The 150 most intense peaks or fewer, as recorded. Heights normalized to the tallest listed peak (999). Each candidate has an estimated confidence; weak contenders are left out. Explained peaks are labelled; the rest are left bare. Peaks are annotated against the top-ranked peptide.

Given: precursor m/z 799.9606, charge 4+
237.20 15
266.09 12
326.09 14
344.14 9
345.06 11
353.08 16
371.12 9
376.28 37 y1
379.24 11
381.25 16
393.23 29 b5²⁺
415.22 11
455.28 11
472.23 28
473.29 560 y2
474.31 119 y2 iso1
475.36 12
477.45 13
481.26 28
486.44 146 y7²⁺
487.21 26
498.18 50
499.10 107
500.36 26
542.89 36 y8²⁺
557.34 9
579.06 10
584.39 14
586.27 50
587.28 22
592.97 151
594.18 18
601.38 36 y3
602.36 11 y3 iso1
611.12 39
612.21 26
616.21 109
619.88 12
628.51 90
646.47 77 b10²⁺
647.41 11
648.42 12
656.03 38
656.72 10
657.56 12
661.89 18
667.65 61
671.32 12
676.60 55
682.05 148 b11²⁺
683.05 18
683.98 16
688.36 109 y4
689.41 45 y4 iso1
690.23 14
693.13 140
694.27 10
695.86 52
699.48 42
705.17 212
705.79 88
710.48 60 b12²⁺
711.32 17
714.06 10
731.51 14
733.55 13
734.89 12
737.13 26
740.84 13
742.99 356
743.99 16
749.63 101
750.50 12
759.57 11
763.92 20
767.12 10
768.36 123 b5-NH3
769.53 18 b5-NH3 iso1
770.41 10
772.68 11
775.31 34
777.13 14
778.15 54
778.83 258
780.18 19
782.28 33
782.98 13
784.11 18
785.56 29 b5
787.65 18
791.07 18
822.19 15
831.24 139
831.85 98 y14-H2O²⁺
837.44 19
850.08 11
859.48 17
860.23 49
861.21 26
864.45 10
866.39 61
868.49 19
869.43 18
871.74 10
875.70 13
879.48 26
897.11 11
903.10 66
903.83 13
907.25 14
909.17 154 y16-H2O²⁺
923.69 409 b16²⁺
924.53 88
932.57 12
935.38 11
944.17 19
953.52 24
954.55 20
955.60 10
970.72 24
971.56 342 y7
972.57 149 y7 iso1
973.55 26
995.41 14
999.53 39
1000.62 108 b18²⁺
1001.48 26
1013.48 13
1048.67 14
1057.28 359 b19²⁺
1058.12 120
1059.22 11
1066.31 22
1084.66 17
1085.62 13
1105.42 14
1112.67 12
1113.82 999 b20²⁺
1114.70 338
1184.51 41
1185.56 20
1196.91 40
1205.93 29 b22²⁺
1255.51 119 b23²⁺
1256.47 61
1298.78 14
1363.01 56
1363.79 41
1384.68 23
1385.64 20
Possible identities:
* [TMT6plex]-RATVQPLPQAAGPSNQPGLLPSVSQPK[TMT6plex] (confidence 99%)
Explained intensity: 48%
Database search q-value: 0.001
Species: Mus musculus
Observed mass: 3195.813 Da
Order not fixed by the main ion series: R1-Q5, P6-A10, P13-Q16, P17-G18, P21-S22

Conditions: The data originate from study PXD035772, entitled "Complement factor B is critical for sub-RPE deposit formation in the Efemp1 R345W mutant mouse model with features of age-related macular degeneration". Sample species: Mus musculus. Digested with trypsin. Run on Orbitrap Fusion Lumos, fragmented with CID. Fragment masses are of low resolution, good to about 0.5 m/z.